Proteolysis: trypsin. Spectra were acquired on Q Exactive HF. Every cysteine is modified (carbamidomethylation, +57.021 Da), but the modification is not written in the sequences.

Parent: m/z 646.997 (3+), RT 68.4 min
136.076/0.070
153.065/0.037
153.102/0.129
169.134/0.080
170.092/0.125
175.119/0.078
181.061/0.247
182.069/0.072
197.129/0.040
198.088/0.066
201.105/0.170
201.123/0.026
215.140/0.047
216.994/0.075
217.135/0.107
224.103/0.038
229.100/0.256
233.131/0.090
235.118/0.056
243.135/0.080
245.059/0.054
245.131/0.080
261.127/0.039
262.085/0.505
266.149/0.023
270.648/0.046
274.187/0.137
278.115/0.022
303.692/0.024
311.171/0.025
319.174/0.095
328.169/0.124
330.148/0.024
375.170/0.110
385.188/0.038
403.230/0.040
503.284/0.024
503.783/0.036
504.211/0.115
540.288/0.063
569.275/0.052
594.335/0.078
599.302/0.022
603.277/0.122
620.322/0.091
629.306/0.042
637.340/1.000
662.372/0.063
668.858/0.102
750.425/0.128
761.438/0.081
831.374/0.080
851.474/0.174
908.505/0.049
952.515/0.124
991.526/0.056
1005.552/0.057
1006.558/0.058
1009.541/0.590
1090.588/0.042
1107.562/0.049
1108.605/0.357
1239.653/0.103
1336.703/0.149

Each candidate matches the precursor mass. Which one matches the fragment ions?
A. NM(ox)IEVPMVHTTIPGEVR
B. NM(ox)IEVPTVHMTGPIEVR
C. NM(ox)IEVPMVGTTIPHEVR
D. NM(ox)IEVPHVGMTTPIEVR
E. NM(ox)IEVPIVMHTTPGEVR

C: NM(ox)IEVPMVGTTIPHEVR. Matches among the b and y ions: 14 for A, 11 for B, 20 for C, 11 for D and 11 for E.

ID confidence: 0.99
Annotated peaks: int VP-28 169.134 | y1 175.119 | int VP 197.129 | b2-64 198.088 | int PM-28 201.105 | int TI 215.140 | int PM 229.100 | int M(ox)I-28 233.131 | int PH 235.118 | int IE 243.135 | b2-17 245.059 | int M(ox)I 261.127 | b2 262.085 | y4^2 270.648 | y2 274.187 | b3-64 311.171 | y5^2 319.174 | int VPM 328.169 | b3 375.170 | int PMVG 385.188 | y3 403.230 | b4 504.211 | y4 540.288 | b5 603.277 | y5 637.340 | y12^2 668.858 | y6 750.425 | b7 831.374 | y7 851.474 | y8 952.515 | y9-18 991.526 | y9 1009.541 | y10 1108.605 | y11 1239.653 | y12 1336.703